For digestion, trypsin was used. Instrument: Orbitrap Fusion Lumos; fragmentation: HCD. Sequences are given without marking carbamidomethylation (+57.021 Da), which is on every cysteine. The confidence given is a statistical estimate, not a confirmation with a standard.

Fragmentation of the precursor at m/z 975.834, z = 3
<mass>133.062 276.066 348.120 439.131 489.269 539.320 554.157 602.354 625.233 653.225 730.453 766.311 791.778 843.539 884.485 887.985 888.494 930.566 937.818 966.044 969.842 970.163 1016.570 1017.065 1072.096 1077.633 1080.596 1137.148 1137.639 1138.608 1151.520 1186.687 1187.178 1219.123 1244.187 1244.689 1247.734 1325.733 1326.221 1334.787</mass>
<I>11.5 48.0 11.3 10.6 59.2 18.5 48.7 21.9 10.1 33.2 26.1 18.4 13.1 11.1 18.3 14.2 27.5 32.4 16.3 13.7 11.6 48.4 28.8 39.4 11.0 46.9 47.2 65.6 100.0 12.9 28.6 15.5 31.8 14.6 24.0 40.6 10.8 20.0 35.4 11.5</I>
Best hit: DCYDVLQTRPSGAQSGIFSIKLPASSK
Conf.: 99%
Alternatives: n/a
PTMs: only the fixed ones
Formula: C127H205N35O42S
Theoretical neutral mass: 2924.4702 Da
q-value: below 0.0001
Residues whose order the peaks leave open: D1-C2, P10-Q14, G16-I17, P23-K27
Interpreted peaks:
| m/z | ion |
|---|---|
| 276.066 | b2 |
| 439.131 | b3 |
| 489.269 | y5 |
| 539.320 | y10^2+ |
| 554.157 | b4 |
| 602.354 | y6 |
| 625.233 | a5 |
| 653.225 | b5 |
| 730.453 | y7 |
| 766.311 | b6 |
| 843.539 | y8 |
| 887.985 | y18^2+ |
| 888.494 | y18^2+ M+1 |
| 930.566 | y9 |
| 966.044 | y19^2+ |
| 969.842 | prec-H2O^3+ |
| 970.163 | prec-NH3^3+ |
| 1016.570 | y20^2+ |
| 1017.065 | y20^2+ M+1 |
| 1072.096 | y21-NH3^2+ |
| 1077.633 | y10 |
| 1080.596 | y21^2+ |
| 1137.148 | y22^2+ |
| 1151.520 | b9 |
| 1186.687 | y23^2+ |
| 1187.178 | y23^2+ M+1 |
| 1219.123 | b22^2+ |
| 1244.187 | y24^2+ |
| 1244.689 | y24^2+ M+1 |
| 1247.734 | y12 |
| 1325.733 | y25^2+ |
| 1334.787 | y13 |